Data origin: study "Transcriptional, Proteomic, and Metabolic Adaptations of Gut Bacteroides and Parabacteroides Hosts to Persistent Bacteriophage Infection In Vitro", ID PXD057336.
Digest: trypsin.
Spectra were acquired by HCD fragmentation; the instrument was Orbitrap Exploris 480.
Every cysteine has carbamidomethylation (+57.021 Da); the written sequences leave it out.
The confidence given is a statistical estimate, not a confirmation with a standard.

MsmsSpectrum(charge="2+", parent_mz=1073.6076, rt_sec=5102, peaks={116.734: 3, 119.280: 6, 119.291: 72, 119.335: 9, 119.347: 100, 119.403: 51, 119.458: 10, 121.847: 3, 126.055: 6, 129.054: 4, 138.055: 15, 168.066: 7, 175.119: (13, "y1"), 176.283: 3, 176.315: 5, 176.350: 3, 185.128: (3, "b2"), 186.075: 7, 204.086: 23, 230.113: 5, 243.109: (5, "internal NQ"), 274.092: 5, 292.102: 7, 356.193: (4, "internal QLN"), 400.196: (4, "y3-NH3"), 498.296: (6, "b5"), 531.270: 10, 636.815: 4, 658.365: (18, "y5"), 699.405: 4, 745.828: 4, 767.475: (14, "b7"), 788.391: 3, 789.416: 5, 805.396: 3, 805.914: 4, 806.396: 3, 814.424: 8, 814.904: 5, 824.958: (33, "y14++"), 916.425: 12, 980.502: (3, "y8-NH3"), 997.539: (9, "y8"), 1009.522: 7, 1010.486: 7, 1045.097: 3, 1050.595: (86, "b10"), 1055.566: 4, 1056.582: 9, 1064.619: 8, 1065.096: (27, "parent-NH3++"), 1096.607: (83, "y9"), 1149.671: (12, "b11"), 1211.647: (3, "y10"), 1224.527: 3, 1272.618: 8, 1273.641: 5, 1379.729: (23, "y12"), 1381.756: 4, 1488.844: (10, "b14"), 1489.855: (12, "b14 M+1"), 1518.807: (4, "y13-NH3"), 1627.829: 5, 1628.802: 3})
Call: AILAEIRPADVPLEQLNQR
Chance of being right: 0.90
Other candidates: nothing close
PTMs: none
Theoretical neutral mass: 2145.1906 Da
Precursor error: +4.7 ppm
Matched intensity: 44%
Bond coverage: 8 of 18
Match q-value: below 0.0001
Observed mass: 2145.201 Da
Residues the ladder does not order: A1-I2, L3-E5, I6-R7, P8-A9, P12-E14, Q15-Q18